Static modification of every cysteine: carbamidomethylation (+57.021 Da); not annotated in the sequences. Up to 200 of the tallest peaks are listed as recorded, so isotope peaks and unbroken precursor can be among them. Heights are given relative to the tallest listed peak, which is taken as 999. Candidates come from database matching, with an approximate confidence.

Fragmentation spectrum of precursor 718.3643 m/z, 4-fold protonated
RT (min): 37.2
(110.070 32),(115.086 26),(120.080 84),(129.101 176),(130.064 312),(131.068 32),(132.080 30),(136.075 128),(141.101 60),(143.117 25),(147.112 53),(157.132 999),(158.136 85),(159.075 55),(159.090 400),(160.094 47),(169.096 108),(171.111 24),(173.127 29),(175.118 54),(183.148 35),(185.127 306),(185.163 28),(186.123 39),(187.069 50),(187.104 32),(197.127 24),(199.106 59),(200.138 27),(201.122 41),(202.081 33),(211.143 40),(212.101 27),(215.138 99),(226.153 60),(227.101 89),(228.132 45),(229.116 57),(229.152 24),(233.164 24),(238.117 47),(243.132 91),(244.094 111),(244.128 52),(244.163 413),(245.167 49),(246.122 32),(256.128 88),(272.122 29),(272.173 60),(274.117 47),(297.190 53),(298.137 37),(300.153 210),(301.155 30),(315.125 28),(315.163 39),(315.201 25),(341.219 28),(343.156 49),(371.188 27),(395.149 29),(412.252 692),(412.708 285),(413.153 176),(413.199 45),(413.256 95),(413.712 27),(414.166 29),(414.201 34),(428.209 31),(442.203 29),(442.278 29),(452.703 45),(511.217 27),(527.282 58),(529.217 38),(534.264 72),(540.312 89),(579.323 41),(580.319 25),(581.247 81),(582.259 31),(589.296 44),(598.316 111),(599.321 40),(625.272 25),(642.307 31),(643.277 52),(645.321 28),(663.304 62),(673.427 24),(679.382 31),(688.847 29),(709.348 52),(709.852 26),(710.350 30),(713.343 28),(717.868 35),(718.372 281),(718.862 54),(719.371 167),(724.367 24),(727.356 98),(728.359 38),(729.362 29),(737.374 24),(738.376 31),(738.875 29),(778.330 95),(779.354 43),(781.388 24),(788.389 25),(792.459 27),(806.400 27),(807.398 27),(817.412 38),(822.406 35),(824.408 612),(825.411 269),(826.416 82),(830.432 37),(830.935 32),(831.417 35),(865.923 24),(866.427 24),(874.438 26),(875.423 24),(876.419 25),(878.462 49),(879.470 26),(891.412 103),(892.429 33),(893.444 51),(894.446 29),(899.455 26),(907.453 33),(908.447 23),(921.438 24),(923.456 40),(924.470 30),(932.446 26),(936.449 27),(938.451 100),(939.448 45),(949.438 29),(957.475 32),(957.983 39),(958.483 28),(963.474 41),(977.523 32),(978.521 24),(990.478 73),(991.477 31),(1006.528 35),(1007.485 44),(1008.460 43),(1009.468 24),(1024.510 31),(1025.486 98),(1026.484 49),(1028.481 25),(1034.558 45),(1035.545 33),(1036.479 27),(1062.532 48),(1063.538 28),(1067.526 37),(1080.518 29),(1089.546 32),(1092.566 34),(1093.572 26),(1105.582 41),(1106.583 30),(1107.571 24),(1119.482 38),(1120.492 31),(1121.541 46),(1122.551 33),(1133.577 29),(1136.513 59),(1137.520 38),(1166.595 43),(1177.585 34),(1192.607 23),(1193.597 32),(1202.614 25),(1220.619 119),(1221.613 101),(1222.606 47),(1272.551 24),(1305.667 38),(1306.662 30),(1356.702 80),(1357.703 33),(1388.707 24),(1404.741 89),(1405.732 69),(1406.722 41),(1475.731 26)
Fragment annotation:
147.112 y1
244.163 y2
315.201 y3
412.252 y4
598.316 y6
727.356 y7
824.408 y8
412.708 y8^2
938.451 y9
1025.486 y10
185.127 b2
300.153 b3
371.188 b4
428.209 b5
527.282 b6
642.307 b7
713.343 b8
963.474 b10
1305.667 b13
1404.741 b14
830.432 b17^2
876.419 b26^3
129.101 y1-H2O
226.153 y2-H2O
297.190 y3-H2O
709.348 y7-H2O
806.400 y8-H2O
1008.460 y10-NH3
157.132 a2
957.475 p^3
141.101 internal PA-CO
159.075 internal AS
169.096 internal PA
187.069 internal DA
197.127 internal VP
199.106 internal PE-CO
201.122 internal ID-CO
202.081 internal SN
212.101 internal NP
227.101 internal PE
228.132 internal AGV
229.116 internal ID
238.117 internal PAS-H2O
246.122 internal SW-CO
256.128 internal PAS
272.122 internal GVD
274.117 internal SW
298.137 internal PEA
343.156 internal DAGV
442.203 internal PASW
643.277 internal PASWSN
110.070 immonium H
159.090 immonium W
158.136 a2 M+1
160.094 immonium W M+1
245.167 y2 M+1
301.155 b3 M+1
599.321 y6 M+1
710.350 y7-H2O M+1
728.359 y7 M+1
729.362 y7 M+2
807.398 y8-H2O M+1
825.411 y8 M+1
826.416 y8 M+2
830.935 b17^2 M+1
939.448 y9 M+1
1009.468 y10-NH3 M+1
1026.484 y10 M+1
1306.662 b13 M+1
1405.732 b14 M+1
Ranked matches:
* AIDAGVDAIHKVDVPASWSNPEADPAPK [99%]
Chemical formula: C127H196N34O42; Error: +1.2 ppm; Explained intensity: 55%; Bonds covered: 20 of 27; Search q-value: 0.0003; Order taken from the database: A1-I2, I9-H10, K11-D13, P15-S17, A23-D24

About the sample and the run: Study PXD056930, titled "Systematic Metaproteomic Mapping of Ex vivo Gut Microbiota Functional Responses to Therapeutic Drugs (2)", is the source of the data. Proteolysis was carried out with trypsin. How were the spectra acquired? On Orbitrap Exploris 480, using HCD.